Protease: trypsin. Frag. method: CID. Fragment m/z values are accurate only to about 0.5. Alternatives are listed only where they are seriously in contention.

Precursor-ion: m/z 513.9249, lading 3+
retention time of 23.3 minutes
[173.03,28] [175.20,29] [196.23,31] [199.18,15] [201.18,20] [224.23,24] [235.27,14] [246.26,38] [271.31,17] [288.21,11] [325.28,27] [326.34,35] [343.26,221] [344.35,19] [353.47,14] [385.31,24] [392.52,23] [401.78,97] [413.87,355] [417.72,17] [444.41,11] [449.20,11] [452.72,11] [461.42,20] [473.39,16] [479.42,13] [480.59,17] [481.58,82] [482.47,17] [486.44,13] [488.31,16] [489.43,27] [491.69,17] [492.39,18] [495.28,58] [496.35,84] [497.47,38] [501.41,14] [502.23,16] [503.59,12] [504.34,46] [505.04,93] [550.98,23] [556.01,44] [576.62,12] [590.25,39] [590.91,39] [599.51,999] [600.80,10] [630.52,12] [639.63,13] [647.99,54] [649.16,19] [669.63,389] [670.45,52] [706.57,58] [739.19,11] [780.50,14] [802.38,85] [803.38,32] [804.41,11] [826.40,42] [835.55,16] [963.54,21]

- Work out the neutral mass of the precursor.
  Multiplying (m/z − 1.00728) by 3 gives a neutral mass of 1538.753 Da.

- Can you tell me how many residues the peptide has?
  A total of 13 residues.

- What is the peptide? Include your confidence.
  KVDPHQESMIEAR
Posterior probability: 0.99

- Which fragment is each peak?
  175.20 → y1
246.26 → y2
325.28 → b3-18
326.34 → b3-17
343.26 → b3
550.98 → y9^2+
599.51 → y10^2+
963.54 → y8